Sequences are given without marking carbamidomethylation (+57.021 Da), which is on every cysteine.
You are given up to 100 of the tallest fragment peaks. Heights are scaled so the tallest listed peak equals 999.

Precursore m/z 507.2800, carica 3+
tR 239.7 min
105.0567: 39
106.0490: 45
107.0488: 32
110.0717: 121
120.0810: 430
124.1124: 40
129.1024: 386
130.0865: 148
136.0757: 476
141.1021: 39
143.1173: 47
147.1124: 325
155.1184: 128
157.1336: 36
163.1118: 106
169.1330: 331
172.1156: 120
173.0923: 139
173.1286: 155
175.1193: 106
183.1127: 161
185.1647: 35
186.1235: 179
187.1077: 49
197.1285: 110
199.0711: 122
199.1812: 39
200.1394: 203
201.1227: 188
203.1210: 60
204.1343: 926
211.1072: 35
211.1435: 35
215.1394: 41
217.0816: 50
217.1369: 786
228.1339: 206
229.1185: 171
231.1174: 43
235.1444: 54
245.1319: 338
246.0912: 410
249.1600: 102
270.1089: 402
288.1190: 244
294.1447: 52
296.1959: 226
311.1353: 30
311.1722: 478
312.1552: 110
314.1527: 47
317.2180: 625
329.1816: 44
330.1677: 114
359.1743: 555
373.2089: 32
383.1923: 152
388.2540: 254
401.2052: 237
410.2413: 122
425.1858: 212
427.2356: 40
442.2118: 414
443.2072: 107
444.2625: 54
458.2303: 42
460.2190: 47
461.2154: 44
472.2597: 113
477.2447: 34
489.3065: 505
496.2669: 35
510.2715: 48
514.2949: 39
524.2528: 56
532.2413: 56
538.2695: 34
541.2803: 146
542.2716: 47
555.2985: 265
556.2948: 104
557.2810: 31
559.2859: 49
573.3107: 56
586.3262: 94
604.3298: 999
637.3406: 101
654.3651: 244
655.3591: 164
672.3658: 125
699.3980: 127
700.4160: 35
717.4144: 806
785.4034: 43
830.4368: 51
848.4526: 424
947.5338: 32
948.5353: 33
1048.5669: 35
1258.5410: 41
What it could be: {"IMNLTVMLDTALGK": 0.99}
Mods: none
Chemical formula: C66H118N16O20S2
Theoretical neutral mass: 1518.8150 Da
Error: +2.1 ppm
Matched intensity: 71%
From protein: NudC domain-containing protein 1 (NUDCD1, Q96RS6)
Protein positions: 84-97
Taxon: Homo sapiens
Stretches of unproven order: I1-M2
Assigned peaks:
  604.3298 y6+
  204.1343 y2+
  717.4144 y7+
  217.1369 a2+
  317.2180 y3+
  359.1743 b3+
  489.3065 y5+
  311.1722 internal NLT-H2O
  848.4526 y8+
  246.0912 internal MN
  270.1089 internal DTA-H2O
  129.1024 y1-H2O+
  245.1319 b2+
  147.1124 y1+
  555.2985 b5-H2O+
  388.2540 y4+
  288.1190 internal DTA
  654.3651 b6-H2O+
  401.2052 internal LDTA
  228.1339 internal NL
  200.1394 internal NL-CO
  201.1227 internal TV
  186.1235 y2-H2O+
  229.1185 internal LD
  183.1127 internal TV-H2O
  173.1286 internal TV-CO
  130.0865 y1-NH3+
  173.0923 internal TA
  699.3980 y7-H2O+
  672.3658 b6+
  199.0711 internal DT-H2O
  330.1677 internal LDT
  472.2597 b4+
  312.1552 internal LDT-H2O
  197.1285 internal LT-H2O
  586.3262 y6-H2O+
  203.1210 internal VM-CO
  573.3107 b5+
  444.2625 a4+
  830.4368 y8-H2O+
  217.0816 internal DT
  187.1077 y2-NH3+
  460.2190 internal MNLT
  329.1816 internal NLT
  231.1174 internal VM
  785.4034 b7-H2O+
  215.1394 internal LT
  1048.5669 y10+
  948.5353 y9+ iso1
  947.5338 y9+

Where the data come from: Taxon: Homo sapiens. For digestion, trypsin was used. The peptide ions were fragmented by HCD.